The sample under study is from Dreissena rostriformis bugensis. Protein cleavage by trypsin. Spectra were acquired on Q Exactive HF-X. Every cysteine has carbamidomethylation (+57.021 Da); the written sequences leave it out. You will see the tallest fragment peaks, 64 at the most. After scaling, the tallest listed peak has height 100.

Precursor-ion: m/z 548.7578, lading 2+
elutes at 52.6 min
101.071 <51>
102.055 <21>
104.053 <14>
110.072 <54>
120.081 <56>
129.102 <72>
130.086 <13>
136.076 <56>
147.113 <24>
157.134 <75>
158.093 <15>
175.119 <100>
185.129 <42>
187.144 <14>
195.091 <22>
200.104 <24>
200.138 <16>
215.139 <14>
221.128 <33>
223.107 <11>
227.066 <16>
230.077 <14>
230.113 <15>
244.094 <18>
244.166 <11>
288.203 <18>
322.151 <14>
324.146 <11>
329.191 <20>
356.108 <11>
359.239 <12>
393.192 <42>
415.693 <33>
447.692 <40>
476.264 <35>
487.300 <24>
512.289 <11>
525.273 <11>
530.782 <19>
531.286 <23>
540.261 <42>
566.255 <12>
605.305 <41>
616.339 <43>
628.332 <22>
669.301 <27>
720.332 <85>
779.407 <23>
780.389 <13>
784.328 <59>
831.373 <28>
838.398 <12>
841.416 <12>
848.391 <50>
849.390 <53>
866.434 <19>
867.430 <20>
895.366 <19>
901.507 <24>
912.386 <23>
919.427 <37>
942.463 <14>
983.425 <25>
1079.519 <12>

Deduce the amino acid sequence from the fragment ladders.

The precursor at m/z 548.7578 with charge 2+ has a neutral mass of 1095.501 Da.

y ladder from the C-terminus, baseline water + proton = 19.018:
y1 175.119: +156.101 = R
y2 322.151: +147.032 = M(+15.99)
y3 393.192: +71.041 = A
y4 540.261: +147.069 = F
y5 669.301: +129.040 = E
y6 784.328: +115.027 = D
y7 912.386: +128.058 = Q
y8 983.425: +71.039 = A
Whole peptide (MH+) minus the last y ion: 113.08 = L/I

Spectrum assigned to LAQDEFAM(+15.99)R (calc. 1095.502 Da). The masses do not tell L from I, so that choice is not read from the ladders.

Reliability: 99%
Explained peaks:
mz,ion
101.071,imm(Q)
102.055,imm(E)
104.053,imm(M)
120.081,imm(F)
157.134,a2
158.093,y1-NH3
175.119,y1
185.129,b2
322.151,y2
329.191,y3-CH4SO
393.192,y3
447.692,y7-H2O²⁺
476.264,y4-CH4SO
540.261,y4
605.305,y5-CH4SO
669.301,y5
720.332,y6-CH4SO
784.328,y6
848.391,y7-CH4SO
849.390,y7-CH4SO 13C
895.366,y7-NH3
912.386,y7
919.427,y8-CH4SO
983.425,y8